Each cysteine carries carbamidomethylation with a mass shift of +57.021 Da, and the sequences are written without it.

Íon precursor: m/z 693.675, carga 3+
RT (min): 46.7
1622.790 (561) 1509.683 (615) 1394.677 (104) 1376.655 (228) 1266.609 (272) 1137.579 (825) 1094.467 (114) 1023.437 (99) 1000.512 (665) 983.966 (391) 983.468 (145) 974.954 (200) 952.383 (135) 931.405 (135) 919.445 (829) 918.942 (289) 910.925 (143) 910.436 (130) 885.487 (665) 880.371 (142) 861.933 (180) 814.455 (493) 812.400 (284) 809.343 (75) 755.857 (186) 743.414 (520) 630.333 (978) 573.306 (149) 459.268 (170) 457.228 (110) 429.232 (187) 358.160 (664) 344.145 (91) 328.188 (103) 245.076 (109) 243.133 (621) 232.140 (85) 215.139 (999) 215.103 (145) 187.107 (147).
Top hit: IEDVIDQEHDAALGNGGLGR (very high)
Theoretical neutral mass: 2078.0029 Da
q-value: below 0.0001
From protein: Alpha-1,4 glucan phosphorylase (SMACR_09126, A0A8S8ZGG3)
Residues: 172-191
Order not fixed by the main ion series: G16-L18, G19-R20
Peak identities: int(DV-CO) = 187.107 | int(DV) = 215.103 | a2 = 215.139 | y2 = 232.140 | b2 = 243.133 | int(ED) = 245.076 | int(DVI) = 328.188 | int(EDV) = 344.145 | b3 = 358.160 | a4 = 429.232 | b4 = 457.228 | y5 = 459.268 | y6 = 573.306 | y7 = 630.333 | y8 = 743.414 | y9 = 814.455 | y10 = 885.487 | y18-NH3++ = 910.436 | y18++ = 918.942 | y19-NH3++ = 974.954 | y19++ = 983.468 | y11 = 1000.512 | y12 = 1137.579 | y13 = 1266.609 | y14-H2O = 1376.655 | y14 = 1394.677 | y15 = 1509.683 | y16 = 1622.790

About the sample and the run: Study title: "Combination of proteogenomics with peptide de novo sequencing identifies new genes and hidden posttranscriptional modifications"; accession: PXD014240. The sample was obtained from Sordaria macrospora. For digestion, trypsin was used.